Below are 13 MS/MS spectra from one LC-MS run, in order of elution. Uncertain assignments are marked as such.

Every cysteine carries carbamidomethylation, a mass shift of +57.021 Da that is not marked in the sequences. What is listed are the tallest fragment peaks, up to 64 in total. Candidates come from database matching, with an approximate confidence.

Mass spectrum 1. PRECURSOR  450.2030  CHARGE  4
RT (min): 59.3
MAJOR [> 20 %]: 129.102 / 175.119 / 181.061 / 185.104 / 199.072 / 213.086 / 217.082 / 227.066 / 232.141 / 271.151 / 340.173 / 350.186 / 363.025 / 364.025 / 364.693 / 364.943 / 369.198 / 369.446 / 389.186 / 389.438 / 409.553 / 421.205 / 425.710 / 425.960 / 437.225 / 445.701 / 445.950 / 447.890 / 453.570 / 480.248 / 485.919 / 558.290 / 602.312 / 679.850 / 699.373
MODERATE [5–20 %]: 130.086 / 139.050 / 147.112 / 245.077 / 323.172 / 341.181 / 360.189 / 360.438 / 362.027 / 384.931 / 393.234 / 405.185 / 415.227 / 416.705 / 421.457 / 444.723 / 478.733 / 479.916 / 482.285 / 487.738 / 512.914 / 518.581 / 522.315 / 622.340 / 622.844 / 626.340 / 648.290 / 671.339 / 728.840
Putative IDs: {"EDPDKYRS(+79.97)TGSLHGR": 0.45, "EDPDKYRST(+79.97)GSLHGR": 0.45, "EDPDKYRSTGS(+79.97)LHGR": 0.05}
Ions assigned for the leading candidate: 175.12 -> y1 | 185.10 -> y3²⁺ | 217.08 -> a2 | 227.07 -> b2-H2O | 232.14 -> y2 | 245.08 -> b2 | 341.18 -> int. PDK | 369.20 -> y3 | 389.19 -> y13⁴⁺ | 389.44 -> y13⁴⁺ iso1 | 405.19 -> y10³⁺ | 425.71 -> precursor-H3PO4⁴⁺ | 425.96 -> precursor-H3PO4⁴⁺ iso1 | 445.70 -> precursor-H2O⁴⁺ | 445.95 -> precursor-NH3⁴⁺ | 447.89 -> y11³⁺ | 482.29 -> y4 | 518.58 -> y13³⁺ | 558.29 -> y10-H3PO4²⁺ | 622.34 -> y11-H3PO4²⁺ | 622.84 -> y11-H3PO4²⁺ iso1 | 626.34 -> y6 | 679.85 -> y12-H3PO4²⁺ | 728.84 -> y12²⁺

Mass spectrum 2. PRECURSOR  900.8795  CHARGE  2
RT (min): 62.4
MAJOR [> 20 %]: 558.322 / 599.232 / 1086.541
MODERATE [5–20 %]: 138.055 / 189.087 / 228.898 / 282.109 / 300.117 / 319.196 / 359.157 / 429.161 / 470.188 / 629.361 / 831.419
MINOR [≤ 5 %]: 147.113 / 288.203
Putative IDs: {"TSS(+79.97)TEEPSASDAPAATAK": 0.50, "TSST(+79.97)EEPSASDAPAATAK": 0.30, "TS(+79.97)STEEPSASDAPAATAK": 0.05}
Ions assigned for the leading candidate: 147.11 -> y1 | 189.09 -> b2 | 319.20 -> y3 | 359.16 -> b4-H3PO4 | 558.32 -> y6 | 629.36 -> y7 | 831.42 -> y9 | 1086.54 -> y12

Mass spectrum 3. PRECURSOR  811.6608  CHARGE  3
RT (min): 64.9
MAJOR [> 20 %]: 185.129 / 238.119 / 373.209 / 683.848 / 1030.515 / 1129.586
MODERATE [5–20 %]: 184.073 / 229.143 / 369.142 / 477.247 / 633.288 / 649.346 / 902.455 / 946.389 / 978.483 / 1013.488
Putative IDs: {"ALENDS(+79.97)DEDVGDDGKEEEMKK": 0.60}
Ions assigned: 185.13 -> b2 | 633.29 -> y11²⁺ | 978.48 -> y8

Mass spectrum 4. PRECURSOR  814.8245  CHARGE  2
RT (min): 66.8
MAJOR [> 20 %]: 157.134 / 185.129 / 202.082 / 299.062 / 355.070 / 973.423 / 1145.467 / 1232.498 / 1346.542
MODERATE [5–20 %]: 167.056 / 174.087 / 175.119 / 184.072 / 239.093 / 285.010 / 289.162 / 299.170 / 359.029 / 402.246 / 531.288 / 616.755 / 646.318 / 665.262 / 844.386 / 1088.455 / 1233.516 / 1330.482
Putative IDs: {"AINSGDES(+79.97)EDELNR": 0.99}
Ions assigned: 157.13 -> a2 | 174.09 -> int. NS-CO | 175.12 -> y1 | 184.07 -> int. NS-H2O | 185.13 -> b2 | 202.08 -> int. NS | 289.16 -> y2 | 299.17 -> b3 | 402.25 -> y3 | 531.29 -> y4 | 616.76 -> y11-H3PO4²⁺ | 646.32 -> y5 | 844.39 -> y7-H3PO4 | 973.42 -> y8-H3PO4 | 1088.46 -> y9-H3PO4 | 1145.47 -> y10-H3PO4 | 1232.50 -> y11-H3PO4 | 1330.48 -> y11 | 1346.54 -> y12-H3PO4

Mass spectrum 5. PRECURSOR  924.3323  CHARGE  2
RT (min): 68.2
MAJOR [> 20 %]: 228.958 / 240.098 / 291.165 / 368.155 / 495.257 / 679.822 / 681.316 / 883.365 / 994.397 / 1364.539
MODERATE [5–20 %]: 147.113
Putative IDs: {"(-17.03)-QQQES(+79.97)GDESDGEGFGSK": 0.65, "(-17.03)-QQQESGDES(+79.97)DGEGFGSK": 0.25}
Ions assigned for the leading candidate: 147.11 -> y1 | 240.10 -> b2 | 291.17 -> y3 | 368.16 -> b3 | 495.26 -> y5 | 681.32 -> y7 | 883.37 -> y9 | 994.40 -> y10-H2O

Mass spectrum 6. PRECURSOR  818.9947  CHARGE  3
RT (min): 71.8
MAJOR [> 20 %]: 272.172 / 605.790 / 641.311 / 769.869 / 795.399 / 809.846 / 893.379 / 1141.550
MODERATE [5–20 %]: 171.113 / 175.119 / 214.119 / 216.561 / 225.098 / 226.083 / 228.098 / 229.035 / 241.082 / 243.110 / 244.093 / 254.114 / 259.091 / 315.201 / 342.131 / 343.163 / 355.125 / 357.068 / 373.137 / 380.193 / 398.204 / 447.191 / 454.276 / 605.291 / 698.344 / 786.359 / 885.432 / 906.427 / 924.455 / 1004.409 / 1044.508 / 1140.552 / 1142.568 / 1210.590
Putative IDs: {"VNEESTDASENQEEPDELS(+79.97)PR": 0.90}
Ions assigned: 175.12 -> y1 | 214.12 -> b2 | 226.08 -> int. NE-H2O | 241.08 -> int. EE-H2O | 243.11 -> int. NQ | 244.09 -> int. NE | 259.09 -> int. EE | 272.17 -> y2 | 342.13 -> int. EPD | 343.16 -> b3 | 355.13 -> int. NEE-H2O | 373.14 -> int. NEE | 398.20 -> y7-H3PO4²⁺ | 447.19 -> y7²⁺ | 454.28 -> y4-H3PO4 | 698.34 -> y6-H3PO4 | 795.40 -> y7-H3PO4 | 893.38 -> y7 | 1004.41 -> y8-H2O

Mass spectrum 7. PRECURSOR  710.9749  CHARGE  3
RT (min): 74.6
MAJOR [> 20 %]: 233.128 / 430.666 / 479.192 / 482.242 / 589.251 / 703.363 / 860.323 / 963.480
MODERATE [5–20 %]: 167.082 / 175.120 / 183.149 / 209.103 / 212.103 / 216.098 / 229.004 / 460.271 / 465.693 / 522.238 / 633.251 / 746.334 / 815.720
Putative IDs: {"AHSHDQDS(+79.97)PLPYNEEIAK": 0.75, "AHS(+79.97)HDQDSPLPYNEEIAK": 0.15}
Ions assigned for the leading candidate: 209.10 -> b2 | 430.67 -> b8-H3PO4²⁺ | 460.27 -> y4 | 479.19 -> b9-H3PO4²⁺ | 482.24 -> y8²⁺ | 633.25 -> b11²⁺ | 703.36 -> y6 | 746.33 -> int. PYNEEI | 860.32 -> b8-H3PO4 | 963.48 -> y8

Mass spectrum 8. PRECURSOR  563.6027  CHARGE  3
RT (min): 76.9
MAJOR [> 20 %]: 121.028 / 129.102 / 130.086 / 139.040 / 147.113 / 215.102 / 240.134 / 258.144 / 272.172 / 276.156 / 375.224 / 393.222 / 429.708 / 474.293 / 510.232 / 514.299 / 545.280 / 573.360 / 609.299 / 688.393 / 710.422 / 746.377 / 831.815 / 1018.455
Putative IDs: {"VDSHGLQS(+79.97)PDVVVEK": 0.99}
Ions assigned: 129.10 -> y1-H2O | 130.09 -> y1-NH3 | 147.11 -> y1 | 215.10 -> b2 | 258.14 -> y2-H2O | 276.16 -> y2 | 375.22 -> y3 | 393.22 -> y7²⁺ | 474.29 -> y4 | 573.36 -> y5 | 609.30 -> b6 | 688.39 -> y6 | 746.38 -> y14-H3PO4²⁺ | 1018.46 -> b10-H3PO4

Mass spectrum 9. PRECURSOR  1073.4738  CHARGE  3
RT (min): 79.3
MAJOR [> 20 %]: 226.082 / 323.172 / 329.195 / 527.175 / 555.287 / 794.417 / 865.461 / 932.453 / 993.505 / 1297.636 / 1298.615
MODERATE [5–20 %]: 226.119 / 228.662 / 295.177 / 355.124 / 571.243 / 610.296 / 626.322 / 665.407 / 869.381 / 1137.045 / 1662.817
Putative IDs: {"(+42.01)-S(+79.97)NEGDPPQPQQQQPESQEVQAPAAPEPGR": 0.90}
Ions assigned: 226.08 -> b2-H3PO4 | 226.12 -> int. PQ | 323.17 -> int. PPQ | 329.20 -> y3 | 355.12 -> b3-H3PO4 | 527.18 -> b5-H3PO4 | 555.29 -> y5 | 610.30 -> int. PQQQQ | 626.32 -> y6 | 794.42 -> y8 | 865.46 -> y9 | 993.51 -> y10 | 1297.64 -> y24²⁺ | 1662.82 -> y16

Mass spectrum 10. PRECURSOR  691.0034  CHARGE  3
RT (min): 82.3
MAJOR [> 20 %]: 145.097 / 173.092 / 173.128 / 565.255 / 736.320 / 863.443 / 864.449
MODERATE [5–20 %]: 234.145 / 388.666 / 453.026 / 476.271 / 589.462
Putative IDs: {"ATSTPKS(+79.97)PASSLNSSVLESK": 0.25, "ATST(+79.97)PKSPASSLNSSVLESK": 0.15, "ATSTPKSPAS(+79.97)SLNSSVLESK": 0.05, "ATSTPKSPASS(+79.97)LNSSVLESK": 0.05}
Ions assigned for the leading candidate: 145.10 -> a2 | 173.09 -> b2 | 234.15 -> y2 | 476.27 -> y4 | 863.44 -> y8 | 864.45 -> y8 iso1

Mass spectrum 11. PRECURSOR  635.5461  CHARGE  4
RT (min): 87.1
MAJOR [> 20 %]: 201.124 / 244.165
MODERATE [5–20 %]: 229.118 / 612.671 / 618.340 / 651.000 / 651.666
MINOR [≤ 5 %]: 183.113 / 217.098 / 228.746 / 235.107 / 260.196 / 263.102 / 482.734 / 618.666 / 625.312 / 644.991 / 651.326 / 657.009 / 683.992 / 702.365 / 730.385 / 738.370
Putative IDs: {"ISVTHFHPMWPPT(+79.97)DPAIQCPK": 0.40, "ISVT(+79.97)HFHPMWPPTDPAIQCPK": 0.15, "IS(+79.97)VTHFHPMWPPTDPAIQCPK": 0.05}
Ions assigned for the leading candidate: 183.11 -> b2-H2O | 201.12 -> b2 | 244.17 -> y2

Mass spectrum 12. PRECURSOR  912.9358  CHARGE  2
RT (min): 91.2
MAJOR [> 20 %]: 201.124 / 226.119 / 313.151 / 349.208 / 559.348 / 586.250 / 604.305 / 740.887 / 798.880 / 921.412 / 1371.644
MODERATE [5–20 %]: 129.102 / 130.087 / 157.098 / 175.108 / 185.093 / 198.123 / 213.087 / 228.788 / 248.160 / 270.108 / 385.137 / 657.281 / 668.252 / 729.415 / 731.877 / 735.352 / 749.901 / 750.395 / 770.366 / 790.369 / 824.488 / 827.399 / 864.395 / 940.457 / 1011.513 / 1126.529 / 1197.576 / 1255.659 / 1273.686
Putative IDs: {"DIPQSSADALTS(+79.97)PITTK": 0.85, "DIPQSSADALT(+79.97)SPITTK": 0.15}
Ions assigned for the leading candidate: 129.10 -> y1-H2O | 130.09 -> y1-NH3 | 198.12 -> int. PQ-CO | 201.12 -> a2 | 226.12 -> int. PQ | 248.16 -> y2 | 313.15 -> int. PQS | 349.21 -> y3 | 559.35 -> y5 | 586.25 -> int. PQSSAD | 729.42 -> y7-H3PO4 | 790.37 -> y15-NH3²⁺ | 798.88 -> y15²⁺ | 827.40 -> y7 | 1011.51 -> y9 | 1126.53 -> y10 | 1197.58 -> y11 | 1371.64 -> y13

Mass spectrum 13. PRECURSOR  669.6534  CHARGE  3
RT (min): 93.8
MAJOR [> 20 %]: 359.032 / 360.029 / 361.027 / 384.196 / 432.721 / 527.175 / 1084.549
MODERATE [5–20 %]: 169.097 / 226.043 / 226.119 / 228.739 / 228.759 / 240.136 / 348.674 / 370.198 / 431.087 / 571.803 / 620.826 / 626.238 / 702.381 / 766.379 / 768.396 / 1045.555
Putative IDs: {"KFEHGAPPPLS(+79.97)PVFEM(+15.99)K": 0.90}
Ions assigned: 226.12 -> int. GAP | 384.20 -> b7²⁺ | 432.72 -> b8²⁺ | 571.80 -> y10-H3PO4²⁺ | 620.83 -> b12-H3PO4²⁺ | 702.38 -> y6-CH4SO | 766.38 -> y6 | 1045.56 -> y9-H3PO4

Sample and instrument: The sample material stems from Caenorhabditis elegans. Digestion was done with trypsin. Setup: Q Exactive HF, HCD.